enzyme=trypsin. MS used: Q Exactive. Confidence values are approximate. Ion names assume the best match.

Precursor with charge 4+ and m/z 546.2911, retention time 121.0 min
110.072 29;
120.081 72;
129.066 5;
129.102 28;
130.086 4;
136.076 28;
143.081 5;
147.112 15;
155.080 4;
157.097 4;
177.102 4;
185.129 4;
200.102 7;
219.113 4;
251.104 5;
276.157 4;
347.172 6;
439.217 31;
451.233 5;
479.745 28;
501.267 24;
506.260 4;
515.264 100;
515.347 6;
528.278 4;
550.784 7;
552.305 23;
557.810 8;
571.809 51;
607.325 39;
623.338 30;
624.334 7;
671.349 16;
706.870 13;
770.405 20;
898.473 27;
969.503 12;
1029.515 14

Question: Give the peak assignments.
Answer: 110.072 (imm H); 120.081 (imm F); 129.066 (int. AG); 129.102 (y1-H2O+); 130.086 (y1-NH3+); 136.076 (imm Y); 143.081 (int. AA); 147.112 (y1+); 185.129 (int. AL); 200.102 (int. AGA); 219.113 (int. AF); 276.157 (y2+); 347.172 (int. AGAF); 439.217 (y3+); 451.233 (b8++); 479.745 (b9++); 506.260 (b10-H2O++); 515.264 (b10++); 552.305 (y4+); 571.809 (b11++); 607.325 (b12++); 623.338 (y5+); 671.349 (b14++); 706.870 (b15++); 770.405 (y6+); 898.473 (y8+); 969.503 (y9+); 1029.515 (b10+)

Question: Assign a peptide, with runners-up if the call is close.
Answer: HKQHLGEAGALAAGAFALYEK
Confidence: 0.99

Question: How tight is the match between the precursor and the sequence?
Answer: m/z calculated: 546.2905. Resulting error: +1.0 ppm.

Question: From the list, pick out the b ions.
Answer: b8, b9, b10, b11, b12, b14 and b15.